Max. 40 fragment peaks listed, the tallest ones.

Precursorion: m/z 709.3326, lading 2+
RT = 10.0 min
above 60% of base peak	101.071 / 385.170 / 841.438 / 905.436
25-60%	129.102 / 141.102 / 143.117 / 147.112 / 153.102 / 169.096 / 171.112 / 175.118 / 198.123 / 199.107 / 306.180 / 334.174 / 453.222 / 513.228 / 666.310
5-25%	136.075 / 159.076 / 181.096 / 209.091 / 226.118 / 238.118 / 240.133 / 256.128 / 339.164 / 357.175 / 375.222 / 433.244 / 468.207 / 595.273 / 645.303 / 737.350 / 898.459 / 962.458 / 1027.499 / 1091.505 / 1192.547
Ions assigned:
101.071  a1
129.102  y1-H2O
147.112  y1
198.123  a2
226.118  b2
238.118  internal PTG-H2O
240.133  internal PAA
256.128  internal PTG
385.170  internal PTGE
453.222  y9++
513.228  b5
595.273  y5
645.303  y13++
666.310  y6
737.350  y7
841.438  y9-CH4SO
905.436  y9
1027.499  y11-CH4SO
1091.505  y11
1192.547  y12
Candidate: (+57.02)-APTGEPAAAAEM(+15.99)TK 75%; else another sequence or form 25%
Precursor neutral mass: 1416.651 Da

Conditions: Proteins were subjected to digestion with trypsin. Note that the data were acquired on Q Exactive HF with HCD fragmentation.